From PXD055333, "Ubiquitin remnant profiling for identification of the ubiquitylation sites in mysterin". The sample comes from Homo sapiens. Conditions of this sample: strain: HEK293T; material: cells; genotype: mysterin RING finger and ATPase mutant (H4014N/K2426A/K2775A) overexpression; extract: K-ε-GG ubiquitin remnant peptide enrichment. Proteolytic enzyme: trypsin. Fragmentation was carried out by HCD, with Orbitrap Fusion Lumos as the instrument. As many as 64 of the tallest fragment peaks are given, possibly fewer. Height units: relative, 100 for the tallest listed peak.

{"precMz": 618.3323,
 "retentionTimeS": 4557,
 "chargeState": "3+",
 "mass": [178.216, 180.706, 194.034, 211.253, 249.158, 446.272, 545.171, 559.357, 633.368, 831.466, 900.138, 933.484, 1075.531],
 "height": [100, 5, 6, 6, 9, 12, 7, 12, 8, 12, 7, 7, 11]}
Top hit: QFLLYLDESNALGK[GG]K (confidence 85%)
Modified residues: a diglycine remnant of ubiquitin on K14 | Chemical formula: C84H133N21O26 | Backbone bonds with an ion: 4 of 14 | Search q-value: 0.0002 | Source protein: General transcription factor IIH subunit 5 (GTF2H5, Q6ZYL4) | Stretches of unproven order: Q1-L6, D7-E8, S9-A11, G13-K15
Labelled peaks: {"y3": 446.272, "y4": 559.357, "y7": 831.466, "y9": 1075.531}